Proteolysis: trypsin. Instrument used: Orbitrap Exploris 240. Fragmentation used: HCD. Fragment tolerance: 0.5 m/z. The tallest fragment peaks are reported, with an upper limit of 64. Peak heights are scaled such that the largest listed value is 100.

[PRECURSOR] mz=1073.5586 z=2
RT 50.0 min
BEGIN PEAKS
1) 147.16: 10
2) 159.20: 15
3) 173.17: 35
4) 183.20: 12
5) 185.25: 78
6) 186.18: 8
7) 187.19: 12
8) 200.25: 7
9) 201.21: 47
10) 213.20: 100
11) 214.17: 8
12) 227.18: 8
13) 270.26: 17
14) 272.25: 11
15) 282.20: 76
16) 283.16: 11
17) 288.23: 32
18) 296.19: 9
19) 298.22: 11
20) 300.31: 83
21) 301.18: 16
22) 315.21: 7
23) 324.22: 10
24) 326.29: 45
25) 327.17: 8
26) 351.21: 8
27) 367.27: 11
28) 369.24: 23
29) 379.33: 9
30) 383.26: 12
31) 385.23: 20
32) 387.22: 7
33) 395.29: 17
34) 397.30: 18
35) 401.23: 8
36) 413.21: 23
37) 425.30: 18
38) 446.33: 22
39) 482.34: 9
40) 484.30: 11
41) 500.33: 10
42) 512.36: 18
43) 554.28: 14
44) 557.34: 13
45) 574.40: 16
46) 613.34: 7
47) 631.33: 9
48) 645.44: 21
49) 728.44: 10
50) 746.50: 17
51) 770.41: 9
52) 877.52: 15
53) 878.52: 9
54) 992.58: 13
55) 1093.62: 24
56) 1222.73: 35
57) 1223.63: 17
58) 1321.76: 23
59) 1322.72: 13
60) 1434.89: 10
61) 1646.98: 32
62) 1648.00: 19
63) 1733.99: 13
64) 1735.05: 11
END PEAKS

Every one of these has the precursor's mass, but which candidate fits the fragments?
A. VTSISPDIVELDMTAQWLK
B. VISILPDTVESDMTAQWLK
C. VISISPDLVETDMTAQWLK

Answer: C, VISISPDLVETDMTAQWLK. A count of matched b and y ions gives 10 for A, 11 for B and 17 for C.

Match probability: 0.99
Fragment assignments:
m/z 147.16: y1
m/z 159.20: immonium W
m/z 185.25: a2
m/z 213.20: b2
m/z 272.25: a3
m/z 282.20: b3-H2O
m/z 300.31: b3
m/z 395.29: b4-H2O
m/z 413.21: b4
m/z 446.33: y3
m/z 482.34: b5-H2O
m/z 500.33: b5
m/z 557.34: y4-NH3
m/z 574.40: y4
m/z 645.44: y5
m/z 728.44: y6-H2O
m/z 746.50: y6
m/z 877.52: y7
m/z 878.52: y7 isotope
m/z 992.58: y8
m/z 1093.62: y9
m/z 1222.73: y10
m/z 1223.63: y10 isotope
m/z 1321.76: y11
m/z 1322.72: y11 isotope
m/z 1434.89: y12
m/z 1646.98: y14
m/z 1648.00: y14 isotope
m/z 1733.99: y15
m/z 1735.05: y15 isotope